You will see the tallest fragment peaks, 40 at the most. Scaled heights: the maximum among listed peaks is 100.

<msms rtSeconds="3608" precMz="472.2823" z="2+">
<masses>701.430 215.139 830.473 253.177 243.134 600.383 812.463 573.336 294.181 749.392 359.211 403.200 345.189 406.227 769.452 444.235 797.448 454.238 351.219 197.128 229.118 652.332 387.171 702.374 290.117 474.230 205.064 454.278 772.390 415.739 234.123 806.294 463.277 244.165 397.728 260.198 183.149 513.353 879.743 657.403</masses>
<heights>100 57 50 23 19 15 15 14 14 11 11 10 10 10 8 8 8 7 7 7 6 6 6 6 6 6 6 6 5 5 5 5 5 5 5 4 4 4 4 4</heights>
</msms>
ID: LETSRPIK - almost certain
Modifications: none; Monoisotopic mass: 942.5498 Da; Share of listed intensity explained: 63%; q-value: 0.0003; Neutral mass: 942.550 Da
Identified fragments: 215.139 (a2), 243.134 (b2), 260.198 (y2), 345.189 (internal TSR), 351.219 (y6++), 415.739 (y7++), 454.278 (internal SRPI), 463.277 (parent-H2O++), 474.230 (internal ETSR), 513.353 (y4), 600.383 (y5), 701.430 (y6), 769.452 (a7), 797.448 (b7), 812.463 (y7-H2O), 830.473 (y7)

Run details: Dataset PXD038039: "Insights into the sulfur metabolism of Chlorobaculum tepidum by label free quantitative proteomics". The sample under study is from Chlorobaculum tepidum TLS. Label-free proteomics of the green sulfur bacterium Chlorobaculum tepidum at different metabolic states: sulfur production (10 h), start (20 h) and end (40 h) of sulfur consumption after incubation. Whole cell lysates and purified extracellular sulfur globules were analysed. Conditions of this sample: material: whole cell lysate; time: 40 hours post incubation. Digestion was done with trypsin. The method of fragmentation was HCD.